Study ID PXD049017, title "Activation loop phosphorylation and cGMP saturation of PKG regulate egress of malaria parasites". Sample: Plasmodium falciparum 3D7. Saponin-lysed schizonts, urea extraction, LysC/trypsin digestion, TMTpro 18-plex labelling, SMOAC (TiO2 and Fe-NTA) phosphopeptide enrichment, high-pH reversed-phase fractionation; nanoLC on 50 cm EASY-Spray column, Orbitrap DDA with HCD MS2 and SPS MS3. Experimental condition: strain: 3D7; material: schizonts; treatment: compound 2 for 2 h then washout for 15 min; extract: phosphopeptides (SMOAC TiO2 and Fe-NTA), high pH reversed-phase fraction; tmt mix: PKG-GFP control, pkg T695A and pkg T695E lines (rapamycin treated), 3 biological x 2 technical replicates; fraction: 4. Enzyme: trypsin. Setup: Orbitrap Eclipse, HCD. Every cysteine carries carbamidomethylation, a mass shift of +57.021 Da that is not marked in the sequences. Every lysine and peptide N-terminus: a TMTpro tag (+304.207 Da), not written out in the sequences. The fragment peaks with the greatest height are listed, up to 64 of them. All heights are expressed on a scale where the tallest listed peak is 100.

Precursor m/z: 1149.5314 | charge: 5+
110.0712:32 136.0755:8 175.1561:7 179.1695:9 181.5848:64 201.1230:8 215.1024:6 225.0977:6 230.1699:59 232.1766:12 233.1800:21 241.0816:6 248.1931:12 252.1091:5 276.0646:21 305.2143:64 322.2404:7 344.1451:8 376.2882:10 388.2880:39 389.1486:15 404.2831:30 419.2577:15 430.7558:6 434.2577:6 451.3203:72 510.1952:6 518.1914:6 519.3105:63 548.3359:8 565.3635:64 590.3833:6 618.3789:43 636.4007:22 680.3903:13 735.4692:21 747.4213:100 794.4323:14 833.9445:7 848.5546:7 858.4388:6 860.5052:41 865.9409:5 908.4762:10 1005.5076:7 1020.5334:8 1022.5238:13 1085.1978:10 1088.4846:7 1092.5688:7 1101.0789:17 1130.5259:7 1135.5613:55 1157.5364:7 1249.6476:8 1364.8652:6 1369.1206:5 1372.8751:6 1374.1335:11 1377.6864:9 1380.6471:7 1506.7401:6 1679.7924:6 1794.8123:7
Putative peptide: VDVELCDIEEGDDHNEEANDEVEEKS(ph)KEDNNENNNDNK
Confidence in the match: 90%
Formula: C206[13C]28H369N56[15N]8O98PS | Precursor error: +3.3 ppm | Bonds covered: 15 of 37 | Protein's organism: Plasmodium falciparum | Order not fixed by the main ion series: I8-E9, G11-E32
Interpreted peaks:
110.0712 32 immonium H
136.0755 8 unassigned
175.1561 7 unassigned
179.1695 9 unassigned
181.5848 64 unassigned
201.1230 8 unassigned
215.1024 6 internal-DV
225.0977 6 unassigned
230.1699 59 unassigned
232.1766 12 unassigned
233.1800 21 unassigned
241.0816 6 unassigned
248.1931 12 unassigned
252.1091 5 internal-HN
276.0646 21 internal-CD
305.2143 64 intact tag
322.2404 7 unassigned
344.1451 8 internal-DVE
376.2882 10 a1
388.2880 39 unassigned
389.1486 15 internal-LCD
404.2831 30 b1
419.2577 15 unassigned
430.7558 6 unassigned
434.2577 6 unassigned
451.3203 72 y1
510.1952 6 internal-HNEE
518.1914 6 internal-ELCD
519.3105 63 b2
548.3359 8 y2-NH3
565.3635 64 y2
590.3833 6 a3
618.3789 43 b3
636.4007 22 unassigned
680.3903 13 y3
735.4692 21 unassigned
747.4213 100 b4
794.4323 14 y4
833.9445 7 unassigned
848.5546 7 unassigned
858.4388 6 unassigned
860.5052 41 b5
865.9409 5 unassigned
908.4762 10 y5
1005.5076 7 unassigned
1020.5334 8 b6
1022.5238 13 y6
1085.1978 10 unassigned
1088.4846 7 unassigned
1092.5688 7 unassigned
1101.0789 17 unassigned
1130.5259 7 unassigned
1135.5613 55 b7
1157.5364 7 unassigned
1249.6476 8 unassigned
1364.8652 6 unassigned
1369.1206 5 unassigned
1372.8751 6 unassigned
1374.1335 11 unassigned
1377.6864 9 b9
1380.6471 7 unassigned
1506.7401 6 b10
1679.7924 6 unassigned
1794.8123 7 unassigned